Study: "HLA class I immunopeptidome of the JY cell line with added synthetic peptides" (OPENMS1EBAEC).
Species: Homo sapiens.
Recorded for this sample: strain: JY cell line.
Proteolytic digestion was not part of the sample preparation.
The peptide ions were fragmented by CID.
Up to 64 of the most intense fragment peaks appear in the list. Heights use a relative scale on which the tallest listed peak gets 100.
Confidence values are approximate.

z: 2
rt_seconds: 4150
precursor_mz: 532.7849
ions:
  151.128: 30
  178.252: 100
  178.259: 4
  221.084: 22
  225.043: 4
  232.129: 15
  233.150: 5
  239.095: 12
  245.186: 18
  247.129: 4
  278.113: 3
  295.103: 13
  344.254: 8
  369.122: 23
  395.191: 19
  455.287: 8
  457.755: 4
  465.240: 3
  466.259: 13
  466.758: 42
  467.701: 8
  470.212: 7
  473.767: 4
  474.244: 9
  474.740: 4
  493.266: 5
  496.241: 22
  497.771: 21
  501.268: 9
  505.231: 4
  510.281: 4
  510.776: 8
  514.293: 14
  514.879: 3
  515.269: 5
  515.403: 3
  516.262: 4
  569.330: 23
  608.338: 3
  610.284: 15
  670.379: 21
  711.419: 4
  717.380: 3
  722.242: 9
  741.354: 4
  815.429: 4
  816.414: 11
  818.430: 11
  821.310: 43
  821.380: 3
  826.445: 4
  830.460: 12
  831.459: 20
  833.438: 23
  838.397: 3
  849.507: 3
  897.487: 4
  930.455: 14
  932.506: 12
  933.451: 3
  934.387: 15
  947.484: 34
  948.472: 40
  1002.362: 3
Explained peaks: 232.129 = y2, 395.191 = y3, 496.241 = y4, 610.284 = y5, 838.397 = y7, 455.287 = b4, 569.330 = b5, 670.379 = b6, 833.438 = b7, 947.484 = b8, 815.429 = b7-18, 816.414 = b7-17, 930.455 = b8-17
Suggested sequence: ILDLNTYNV
Probability: 0.99
Modified residues: none | Chemical formula: C48H77N11O16 | Error: +0.3 ppm | Matched intensity: 25% | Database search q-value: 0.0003 | Order not fixed by the main ion series: D3-L4